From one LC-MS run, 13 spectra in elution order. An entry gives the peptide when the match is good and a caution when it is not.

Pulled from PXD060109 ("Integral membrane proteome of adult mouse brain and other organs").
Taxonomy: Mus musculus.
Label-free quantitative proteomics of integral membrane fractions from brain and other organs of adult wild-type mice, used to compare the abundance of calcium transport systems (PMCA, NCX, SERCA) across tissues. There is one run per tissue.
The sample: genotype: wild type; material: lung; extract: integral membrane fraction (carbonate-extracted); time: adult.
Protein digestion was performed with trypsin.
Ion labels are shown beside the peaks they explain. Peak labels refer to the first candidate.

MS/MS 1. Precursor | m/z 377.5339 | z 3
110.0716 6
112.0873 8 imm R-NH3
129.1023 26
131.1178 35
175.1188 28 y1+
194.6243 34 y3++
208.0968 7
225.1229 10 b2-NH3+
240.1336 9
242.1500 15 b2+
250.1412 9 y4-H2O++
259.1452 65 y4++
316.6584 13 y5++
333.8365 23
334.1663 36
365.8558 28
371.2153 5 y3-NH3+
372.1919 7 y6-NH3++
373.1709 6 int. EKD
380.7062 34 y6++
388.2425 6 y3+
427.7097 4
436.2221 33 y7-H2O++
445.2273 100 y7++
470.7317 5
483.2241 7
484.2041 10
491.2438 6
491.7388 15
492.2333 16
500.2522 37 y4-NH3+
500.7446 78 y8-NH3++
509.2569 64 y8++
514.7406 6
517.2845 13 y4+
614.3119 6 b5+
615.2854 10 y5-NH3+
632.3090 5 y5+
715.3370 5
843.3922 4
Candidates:
1. LQEKDEGRR: 99%
Elemental formula: C45H79N17O17
Species: Mus musculus
Order not fixed by the main ion series: G7-R8

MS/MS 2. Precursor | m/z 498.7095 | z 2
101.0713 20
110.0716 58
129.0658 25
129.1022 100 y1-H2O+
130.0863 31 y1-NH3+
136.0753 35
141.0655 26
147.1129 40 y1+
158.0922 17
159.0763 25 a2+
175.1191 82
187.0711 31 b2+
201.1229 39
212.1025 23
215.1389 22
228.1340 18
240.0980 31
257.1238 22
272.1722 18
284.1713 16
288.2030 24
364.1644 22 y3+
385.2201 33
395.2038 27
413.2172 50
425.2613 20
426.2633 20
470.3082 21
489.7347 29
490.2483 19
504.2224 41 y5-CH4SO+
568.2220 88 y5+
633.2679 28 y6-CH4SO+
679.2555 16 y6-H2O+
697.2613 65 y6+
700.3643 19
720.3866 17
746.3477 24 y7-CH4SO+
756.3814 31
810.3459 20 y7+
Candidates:
1. ADLEGM[Oxidation]C[Carbamidomethyl]GK: 99%
Elemental formula: C38H65N11O16S2
Species: Mus musculus
Order not fixed by the main ion series: A1-D2, G5-M6, C7-G8

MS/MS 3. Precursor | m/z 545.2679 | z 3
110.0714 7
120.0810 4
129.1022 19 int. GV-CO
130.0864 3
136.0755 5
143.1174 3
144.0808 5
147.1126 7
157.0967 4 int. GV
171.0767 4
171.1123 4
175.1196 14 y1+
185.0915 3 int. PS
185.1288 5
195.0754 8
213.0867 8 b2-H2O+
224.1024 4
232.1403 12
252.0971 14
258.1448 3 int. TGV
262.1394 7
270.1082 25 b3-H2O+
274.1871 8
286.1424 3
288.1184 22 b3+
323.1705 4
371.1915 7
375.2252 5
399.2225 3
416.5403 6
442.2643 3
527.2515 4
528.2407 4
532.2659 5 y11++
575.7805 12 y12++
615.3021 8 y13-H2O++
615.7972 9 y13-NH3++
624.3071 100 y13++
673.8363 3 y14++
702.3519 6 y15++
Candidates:
1. [Acetyl]-STGVPSGSSAATGSNRR: 90%
Elemental formula: C63H108N24O27
Species: Mus musculus
Order not fixed by the main ion series: S1-T2, G7-R16

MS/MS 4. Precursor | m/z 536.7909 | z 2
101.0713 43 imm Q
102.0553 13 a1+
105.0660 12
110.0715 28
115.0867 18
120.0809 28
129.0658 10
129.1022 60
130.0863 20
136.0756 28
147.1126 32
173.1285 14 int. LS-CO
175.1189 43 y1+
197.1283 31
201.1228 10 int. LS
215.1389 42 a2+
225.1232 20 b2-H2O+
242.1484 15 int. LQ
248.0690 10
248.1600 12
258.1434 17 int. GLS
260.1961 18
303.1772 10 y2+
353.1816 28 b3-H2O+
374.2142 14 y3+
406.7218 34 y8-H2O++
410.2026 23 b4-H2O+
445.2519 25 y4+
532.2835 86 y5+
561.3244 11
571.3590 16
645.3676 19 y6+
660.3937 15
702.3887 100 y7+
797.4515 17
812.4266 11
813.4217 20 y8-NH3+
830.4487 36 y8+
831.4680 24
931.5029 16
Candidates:
1. ELQGLSAAQR: 99%
Elemental formula: C44H77N15O16
Species: Mus musculus
Order not fixed by the main ion series: E1-L2

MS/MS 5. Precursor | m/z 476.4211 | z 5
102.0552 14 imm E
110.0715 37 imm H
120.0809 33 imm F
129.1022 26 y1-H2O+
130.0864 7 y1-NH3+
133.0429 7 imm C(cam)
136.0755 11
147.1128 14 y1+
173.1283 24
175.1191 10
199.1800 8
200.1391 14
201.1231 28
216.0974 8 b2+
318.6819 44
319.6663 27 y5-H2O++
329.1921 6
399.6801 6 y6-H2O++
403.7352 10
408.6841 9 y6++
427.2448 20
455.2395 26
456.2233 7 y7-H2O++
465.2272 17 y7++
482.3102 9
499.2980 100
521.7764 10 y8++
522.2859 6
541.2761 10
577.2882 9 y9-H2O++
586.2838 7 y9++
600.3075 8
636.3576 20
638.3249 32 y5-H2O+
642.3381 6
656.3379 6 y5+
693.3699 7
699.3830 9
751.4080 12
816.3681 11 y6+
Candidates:
1. TNESHKM[Oxidation]ESFELLC[Carbamidomethyl]DHKEK: 90%
Elemental formula: C99H156N28O36S2
Species: Mus musculus
Order not fixed by the main ion series: T1-N2, E3-F10, D15-E18

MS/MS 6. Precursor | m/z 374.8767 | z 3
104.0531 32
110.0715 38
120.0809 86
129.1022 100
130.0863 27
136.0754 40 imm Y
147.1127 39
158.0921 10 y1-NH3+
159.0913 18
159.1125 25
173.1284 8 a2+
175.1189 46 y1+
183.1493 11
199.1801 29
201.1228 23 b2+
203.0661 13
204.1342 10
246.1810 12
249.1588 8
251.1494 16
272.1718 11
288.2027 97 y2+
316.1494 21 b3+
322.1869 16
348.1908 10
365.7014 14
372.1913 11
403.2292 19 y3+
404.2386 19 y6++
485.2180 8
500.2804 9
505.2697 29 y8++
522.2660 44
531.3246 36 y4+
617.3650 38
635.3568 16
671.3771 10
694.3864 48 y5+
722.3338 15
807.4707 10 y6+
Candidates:
1. ISDLYKDLR: 99%
Elemental formula: C50H83N13O16
Species: Mus musculus
Order not fixed by the main ion series: none

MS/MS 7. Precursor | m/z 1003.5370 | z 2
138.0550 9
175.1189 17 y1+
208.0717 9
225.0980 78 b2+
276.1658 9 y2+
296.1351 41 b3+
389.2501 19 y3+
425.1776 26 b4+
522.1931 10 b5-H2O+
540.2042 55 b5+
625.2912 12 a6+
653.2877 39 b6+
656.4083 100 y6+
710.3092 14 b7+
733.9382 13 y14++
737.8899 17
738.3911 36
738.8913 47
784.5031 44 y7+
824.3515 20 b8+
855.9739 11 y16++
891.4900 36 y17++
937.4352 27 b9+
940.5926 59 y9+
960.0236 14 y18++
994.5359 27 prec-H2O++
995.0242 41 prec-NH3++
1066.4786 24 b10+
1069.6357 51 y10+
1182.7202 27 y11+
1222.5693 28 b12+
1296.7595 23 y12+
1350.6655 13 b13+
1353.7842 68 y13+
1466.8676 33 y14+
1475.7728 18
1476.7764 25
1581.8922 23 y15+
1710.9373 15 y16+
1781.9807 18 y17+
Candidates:
1. SHAEDLGNLEGVKPAVLTR: 99%
Elemental formula: C86H144N26O29
Species: Mus musculus
Order not fixed by the main ion series: G11-V12, P14-V16

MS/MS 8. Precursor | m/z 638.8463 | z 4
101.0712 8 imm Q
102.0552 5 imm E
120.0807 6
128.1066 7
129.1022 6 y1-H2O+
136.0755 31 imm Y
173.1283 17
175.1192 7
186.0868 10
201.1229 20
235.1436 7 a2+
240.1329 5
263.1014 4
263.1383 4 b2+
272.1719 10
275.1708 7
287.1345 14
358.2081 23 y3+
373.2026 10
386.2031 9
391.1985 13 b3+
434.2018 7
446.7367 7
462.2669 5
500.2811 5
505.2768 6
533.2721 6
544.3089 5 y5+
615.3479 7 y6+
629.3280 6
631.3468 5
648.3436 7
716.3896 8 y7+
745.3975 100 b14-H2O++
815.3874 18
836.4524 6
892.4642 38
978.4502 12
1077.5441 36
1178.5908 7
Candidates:
1. VYQIPGKPEIVDPASELTASVPNK: 90%
Elemental formula: C115H186N28O37
Species: Mus musculus
Order not fixed by the main ion series: V1-Y2, I4-L17, S20-V21, P22-K24
Further peaks fit a co-eluting peptide: VTGQFPWSSLR, 2+, precursor 639.34. Ions: y1+ = 175.1192, b2+ = 201.1229, b4+ = 386.2031, y4+ = 462.2669, b5+ = 533.2721, y5+ = 648.3436, y7+ = 892.4642, y9+ = 1077.5441, y10+ = 1178.5908

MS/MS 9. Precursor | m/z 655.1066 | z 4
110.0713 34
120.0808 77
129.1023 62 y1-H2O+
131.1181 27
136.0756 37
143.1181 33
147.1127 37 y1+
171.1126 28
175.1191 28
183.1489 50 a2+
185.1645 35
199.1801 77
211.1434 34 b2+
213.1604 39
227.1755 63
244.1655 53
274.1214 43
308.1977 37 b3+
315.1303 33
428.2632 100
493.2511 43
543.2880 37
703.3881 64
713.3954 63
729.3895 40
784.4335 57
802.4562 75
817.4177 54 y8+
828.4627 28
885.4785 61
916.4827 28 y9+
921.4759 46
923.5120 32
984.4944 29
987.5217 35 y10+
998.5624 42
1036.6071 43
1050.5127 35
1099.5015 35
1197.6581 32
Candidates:
1. LPPLPVTPGM[Oxidation]EGAGVVVAVGEGVGDRK: 60%
2. other: 40%

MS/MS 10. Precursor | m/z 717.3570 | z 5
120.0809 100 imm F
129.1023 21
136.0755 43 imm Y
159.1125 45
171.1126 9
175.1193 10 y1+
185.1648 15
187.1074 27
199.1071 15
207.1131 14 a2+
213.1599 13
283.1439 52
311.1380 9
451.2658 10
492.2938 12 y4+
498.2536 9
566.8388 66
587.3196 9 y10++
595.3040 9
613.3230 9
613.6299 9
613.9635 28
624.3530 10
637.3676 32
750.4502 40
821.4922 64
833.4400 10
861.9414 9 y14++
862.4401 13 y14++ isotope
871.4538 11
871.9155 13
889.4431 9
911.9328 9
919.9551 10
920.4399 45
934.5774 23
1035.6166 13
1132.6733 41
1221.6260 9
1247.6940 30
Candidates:
1. FSQM[Oxidation]LHPIFEEASDVIKEEYPDKNQVVFAR: 60%
2. other: 40%

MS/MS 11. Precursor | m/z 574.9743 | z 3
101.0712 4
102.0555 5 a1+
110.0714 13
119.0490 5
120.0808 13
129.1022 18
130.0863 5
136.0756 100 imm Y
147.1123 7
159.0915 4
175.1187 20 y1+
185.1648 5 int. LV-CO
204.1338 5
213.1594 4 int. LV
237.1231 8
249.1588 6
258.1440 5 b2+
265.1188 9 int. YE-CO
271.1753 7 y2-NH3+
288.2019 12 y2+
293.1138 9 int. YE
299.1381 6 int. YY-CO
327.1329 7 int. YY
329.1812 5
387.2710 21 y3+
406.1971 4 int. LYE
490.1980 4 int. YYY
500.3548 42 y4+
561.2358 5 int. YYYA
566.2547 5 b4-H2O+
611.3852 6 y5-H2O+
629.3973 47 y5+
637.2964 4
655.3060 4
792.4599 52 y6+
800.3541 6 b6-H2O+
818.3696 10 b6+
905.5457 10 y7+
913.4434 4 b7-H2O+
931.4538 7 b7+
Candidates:
1. EKYYYALYELVIR: 98%
Elemental formula: C84H123N17O22
Species: Mus musculus
Order not fixed by the main ion series: E1-K2, Y3-A6

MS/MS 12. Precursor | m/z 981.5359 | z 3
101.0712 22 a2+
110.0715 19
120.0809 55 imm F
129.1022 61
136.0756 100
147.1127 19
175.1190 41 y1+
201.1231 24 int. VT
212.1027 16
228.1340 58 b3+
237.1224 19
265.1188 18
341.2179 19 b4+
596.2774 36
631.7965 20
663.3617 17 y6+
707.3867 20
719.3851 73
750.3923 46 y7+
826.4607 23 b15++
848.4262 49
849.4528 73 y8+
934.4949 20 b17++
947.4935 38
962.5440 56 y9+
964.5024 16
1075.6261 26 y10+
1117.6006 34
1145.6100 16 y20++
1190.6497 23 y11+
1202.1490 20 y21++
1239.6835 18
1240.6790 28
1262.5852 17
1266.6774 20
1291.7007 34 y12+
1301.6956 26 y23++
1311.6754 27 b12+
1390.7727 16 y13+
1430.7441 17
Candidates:
1. AGVLAQLEEERDLKVTDIIVSFQAAAR: 99%
Elemental formula: C129H216N36O42
Species: Mus musculus
Order not fixed by the main ion series: A1-V3, A5-Q6, E8-D12, L13-K14, F22-A26
Further peaks fit a co-eluting peptide: ALC[Carbamidomethyl]GFTEAAAQAAYLVGVSDPNSQAGQQGLVEPTQFAR, 4+, precursor 981.48. Ions: y6+ = 719.3851, y7+ = 848.4262, y8+ = 947.4935, y10+ = 1117.6006, b13+ = 1262.5852, y13+ = 1430.7441

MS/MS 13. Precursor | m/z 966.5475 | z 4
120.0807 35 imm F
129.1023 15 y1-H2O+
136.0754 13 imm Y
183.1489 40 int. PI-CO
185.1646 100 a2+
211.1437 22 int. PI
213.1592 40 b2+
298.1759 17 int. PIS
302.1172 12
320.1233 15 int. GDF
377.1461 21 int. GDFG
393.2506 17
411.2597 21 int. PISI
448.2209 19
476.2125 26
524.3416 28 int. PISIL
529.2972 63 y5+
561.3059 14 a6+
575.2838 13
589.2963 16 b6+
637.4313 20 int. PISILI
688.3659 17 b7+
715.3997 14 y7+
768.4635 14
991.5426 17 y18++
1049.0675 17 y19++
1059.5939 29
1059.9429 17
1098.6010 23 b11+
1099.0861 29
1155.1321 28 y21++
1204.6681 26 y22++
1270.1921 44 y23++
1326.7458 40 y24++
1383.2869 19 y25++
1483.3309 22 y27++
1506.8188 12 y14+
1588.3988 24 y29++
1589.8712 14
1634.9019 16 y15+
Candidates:
1. VIGDFGVPISILIMVLVDSFIKGTYTQKLSVPDGLK: 90%
Elemental formula: C181H296N40O50S
Species: Mus musculus
Order not fixed by the main ion series: V1-I2, G3-G6, P8-I9, S10-I11, L16-V17, S19-I21, G23-L29, S30-V31, P32-K36